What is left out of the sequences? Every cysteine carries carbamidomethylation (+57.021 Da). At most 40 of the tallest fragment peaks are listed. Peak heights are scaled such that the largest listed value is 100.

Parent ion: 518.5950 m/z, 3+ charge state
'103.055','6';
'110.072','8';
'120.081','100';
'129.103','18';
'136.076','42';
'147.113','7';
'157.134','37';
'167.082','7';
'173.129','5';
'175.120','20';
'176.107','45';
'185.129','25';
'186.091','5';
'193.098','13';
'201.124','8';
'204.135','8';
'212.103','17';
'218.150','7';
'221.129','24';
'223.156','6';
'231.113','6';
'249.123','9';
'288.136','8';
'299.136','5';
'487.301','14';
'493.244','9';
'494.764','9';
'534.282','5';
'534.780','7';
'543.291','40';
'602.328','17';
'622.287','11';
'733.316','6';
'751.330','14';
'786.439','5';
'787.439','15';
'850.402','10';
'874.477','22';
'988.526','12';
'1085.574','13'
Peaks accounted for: {"y1 +R": 175.120, "y4 +QIA": 487.301, "y5 +D": 602.328, "y7 +GK": 787.439, "y8 +S": 874.477, "y9 +N": 988.526, "y9^2+": 494.764, "y10 +P": 1085.574, "y10^2+": 543.291, "b2 +FT": 249.123, "y10-H2O^2+": 534.282, "y10-NH3^2+": 534.780, "b2-H2O": 231.113, "b3-H2O": 288.136, "a2": 221.129, "IA-CO internal": 157.134, "IA internal": 185.129, "PN internal": 212.103, "PNS internal": 299.136, "Imm-F": 120.081, "Imm-Y": 136.076}
Top candidate: FTGYPNSGKDQIAR
Posterior probability: 0.99
Other contenders: none found
Modifications: none; Elemental formula: C68H104N20O22; Monoisotopic mass: 1552.7634 Da; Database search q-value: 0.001; From protein: Sulfate adenylyltransferase (cys-11, Q7SE75); Protein positions: 401-414; Measured neutral mass: 1552.763 Da; Residues the ladder does not order: F1-T2, G3-Y4, G8-K9, Q11-A13

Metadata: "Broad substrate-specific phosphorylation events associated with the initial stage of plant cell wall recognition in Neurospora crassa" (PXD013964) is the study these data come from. Sample organism: Neurospora crassa. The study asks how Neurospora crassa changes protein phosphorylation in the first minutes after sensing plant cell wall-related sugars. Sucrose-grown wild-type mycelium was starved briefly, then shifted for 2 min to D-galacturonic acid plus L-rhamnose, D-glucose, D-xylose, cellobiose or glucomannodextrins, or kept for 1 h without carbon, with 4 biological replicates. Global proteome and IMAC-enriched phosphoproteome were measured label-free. Sample conditions: strain: FGSC 2489; genotype: wild type; medium: Vogel's salts, pre-grown on 2% sucrose; treatment: D-xylose; dose: 2 mM; time: 2 minute. The proteins were cleaved with trypsin. The measurements were made on Q Exactive.